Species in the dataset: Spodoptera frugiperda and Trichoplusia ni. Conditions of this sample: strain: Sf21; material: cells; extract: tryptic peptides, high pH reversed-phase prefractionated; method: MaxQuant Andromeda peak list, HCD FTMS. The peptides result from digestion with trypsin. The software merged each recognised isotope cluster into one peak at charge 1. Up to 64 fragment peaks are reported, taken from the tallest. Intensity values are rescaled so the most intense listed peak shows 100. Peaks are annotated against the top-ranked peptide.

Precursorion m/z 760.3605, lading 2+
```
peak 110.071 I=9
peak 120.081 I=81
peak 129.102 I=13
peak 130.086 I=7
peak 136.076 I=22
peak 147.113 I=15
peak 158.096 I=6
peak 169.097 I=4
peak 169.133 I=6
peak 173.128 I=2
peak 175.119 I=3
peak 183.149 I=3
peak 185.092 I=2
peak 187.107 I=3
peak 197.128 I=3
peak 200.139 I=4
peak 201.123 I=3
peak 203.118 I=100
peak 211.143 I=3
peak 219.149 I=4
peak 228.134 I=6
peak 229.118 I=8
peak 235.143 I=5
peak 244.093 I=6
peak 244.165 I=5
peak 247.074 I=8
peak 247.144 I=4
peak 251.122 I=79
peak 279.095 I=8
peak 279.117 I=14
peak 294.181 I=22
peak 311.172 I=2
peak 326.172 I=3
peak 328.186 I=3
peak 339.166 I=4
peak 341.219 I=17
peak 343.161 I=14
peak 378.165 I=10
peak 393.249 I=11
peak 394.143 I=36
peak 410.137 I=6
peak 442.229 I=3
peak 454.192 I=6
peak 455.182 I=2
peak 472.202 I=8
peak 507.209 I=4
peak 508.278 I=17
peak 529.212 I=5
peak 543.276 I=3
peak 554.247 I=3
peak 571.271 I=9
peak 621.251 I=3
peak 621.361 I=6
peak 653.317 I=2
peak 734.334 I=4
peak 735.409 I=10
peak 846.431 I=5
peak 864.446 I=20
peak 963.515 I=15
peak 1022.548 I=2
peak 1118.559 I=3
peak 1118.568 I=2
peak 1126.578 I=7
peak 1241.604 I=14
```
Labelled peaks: 147.113 -> y1 | 294.181 -> y2 | 393.249 -> y3 | 508.278 -> y4 | 621.361 -> y5 | 735.409 -> y6 | 864.446 -> y7 | 963.515 -> y8 | 1126.578 -> y9 | 1241.604 -> y10 | 279.117 -> b2 | 394.143 -> b3 | 129.102 -> y1-H2O | 130.086 -> y1-NH3 | 846.431 -> y7-H2O | 251.122 -> a2 | 200.139 -> int. NI-CO | 201.123 -> int. VE-CO | 219.149 -> int. VF-CO | 228.134 -> int. NI | 229.118 -> int. VE | 244.093 -> int. EN | 247.074 -> int. MD | 247.144 -> int. VF | 279.095 -> int. DY | 328.186 -> int. IDV | 343.161 -> int. VEN | 378.165 -> int. DYV | 410.137 -> int. MDY | 442.229 -> int. NIDV | 472.202 -> int. ENID | 507.209 -> int. DYVE | 120.081 -> imm(F) | 136.076 -> imm(Y)
Proposed peptide: FMDYVENIDVFK
Confidence: confident
Modified residues: none | Formula: C71H102N14O21S | Theoretical neutral mass: 1518.7065 Da | Intensity explained: 69% | Protein match: E1 ubiquitin-activating enzyme (LOC118269427, A0A2H1X2R9) | Position in protein: 351-362 | Protein's organism: Spodoptera frugiperda